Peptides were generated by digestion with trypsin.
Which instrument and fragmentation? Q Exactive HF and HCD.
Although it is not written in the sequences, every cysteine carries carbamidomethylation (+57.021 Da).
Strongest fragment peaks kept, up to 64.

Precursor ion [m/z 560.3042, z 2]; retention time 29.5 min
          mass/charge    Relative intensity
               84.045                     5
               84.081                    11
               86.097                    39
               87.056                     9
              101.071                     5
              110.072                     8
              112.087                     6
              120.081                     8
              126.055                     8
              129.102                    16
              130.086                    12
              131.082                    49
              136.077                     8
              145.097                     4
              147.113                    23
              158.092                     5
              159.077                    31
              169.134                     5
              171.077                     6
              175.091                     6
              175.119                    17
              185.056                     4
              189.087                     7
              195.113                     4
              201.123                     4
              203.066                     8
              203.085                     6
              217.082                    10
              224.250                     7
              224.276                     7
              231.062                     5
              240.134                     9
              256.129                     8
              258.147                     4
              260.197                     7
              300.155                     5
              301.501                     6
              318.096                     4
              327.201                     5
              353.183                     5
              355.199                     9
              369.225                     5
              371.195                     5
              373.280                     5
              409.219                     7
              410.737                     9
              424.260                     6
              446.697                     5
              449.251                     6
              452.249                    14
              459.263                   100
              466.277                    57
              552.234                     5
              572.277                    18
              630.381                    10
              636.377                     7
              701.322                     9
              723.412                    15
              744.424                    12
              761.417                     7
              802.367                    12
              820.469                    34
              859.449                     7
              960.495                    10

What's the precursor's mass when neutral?
Mass (neutral) 1118.594 Da, computed as (m/z − 1.00728) × 2.

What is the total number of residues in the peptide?
It contains 11 residues.

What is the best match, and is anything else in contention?
MAPPSAVPPPR
Reliability: 99%

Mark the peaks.
175.119 y1 | 369.225 y3 | 466.277 y4 | 636.377 y6 | 723.412 y7 | 820.469 y8 | 410.737 y8^2+ | 459.263 y9^2+ | 203.085 b2 | 158.092 y1-17 | 449.251 y4-17 | 175.091 a2 | 240.134 int SAV-18 | 256.129 int PSA | 258.147 int SAV | 353.183 int APPS | 355.199 int PSAV | 452.249 int PPSAV | 112.087 immonium R-17